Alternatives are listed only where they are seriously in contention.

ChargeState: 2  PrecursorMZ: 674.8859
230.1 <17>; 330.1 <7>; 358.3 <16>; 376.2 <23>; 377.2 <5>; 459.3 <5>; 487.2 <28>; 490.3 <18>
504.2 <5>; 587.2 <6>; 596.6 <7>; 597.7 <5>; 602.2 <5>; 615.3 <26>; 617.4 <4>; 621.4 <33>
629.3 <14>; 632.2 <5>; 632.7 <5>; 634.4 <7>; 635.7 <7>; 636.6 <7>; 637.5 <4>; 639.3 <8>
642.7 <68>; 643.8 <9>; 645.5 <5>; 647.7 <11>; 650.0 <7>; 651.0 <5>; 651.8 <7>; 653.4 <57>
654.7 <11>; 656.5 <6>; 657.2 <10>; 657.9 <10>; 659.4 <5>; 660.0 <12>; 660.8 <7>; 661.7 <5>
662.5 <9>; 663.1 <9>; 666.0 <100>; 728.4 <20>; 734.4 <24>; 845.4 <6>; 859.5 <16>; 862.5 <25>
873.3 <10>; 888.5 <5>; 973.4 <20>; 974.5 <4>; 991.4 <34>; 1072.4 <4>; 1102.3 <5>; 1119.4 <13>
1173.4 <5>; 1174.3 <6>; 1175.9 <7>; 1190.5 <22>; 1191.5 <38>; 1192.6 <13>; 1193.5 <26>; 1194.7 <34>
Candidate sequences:
#1 (+229.16)-QEQLMNK(+229.16) - 99%
Modified residues: a TMT 6/10/11-plex tag on the N-terminus and a TMT 6/10/11-plex tag on K7
Error: -1.0 ppm
Matched intensity: 43%
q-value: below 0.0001
Organism: Mus musculus
Measured neutral mass: 1347.757 Da
Annotated peaks:
- 330.1: a1
- 358.3: b1 or y1-H2O
- 376.2: y1
- 377.2: y1 iso1
- 459.3: a2
- 487.2: b2
- 490.3: y2
- 587.2: a3
- 615.3: b3
- 621.4: y3
- 666.0: parent-H2O(2+)
- 728.4: b4
- 734.4: y4
- 845.4: y5-NH3
- 859.5: b5
- 862.5: y5
- 973.4: b6
- 991.4: y6

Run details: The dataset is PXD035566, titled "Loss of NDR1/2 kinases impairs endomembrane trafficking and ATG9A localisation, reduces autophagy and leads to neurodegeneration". Species of origin: Mus musculus. Experimental condition: strain: C57BL/6J background; material: hippocampus; time: postnatal day 20; extract: total proteome (phospho-enrichment flow-through), high-pH reversed-phase fraction; tmt mix: 5 control and 5 Ndr1/2 double knockout hippocampi; fraction: high-pH fraction 4. Enzymatic digestion was performed using trypsin. The peptide ions were fragmented by CID; the mass spectrometer was Orbitrap Eclipse. Fragments were measured at unit resolution, so match them within 0.5 m/z.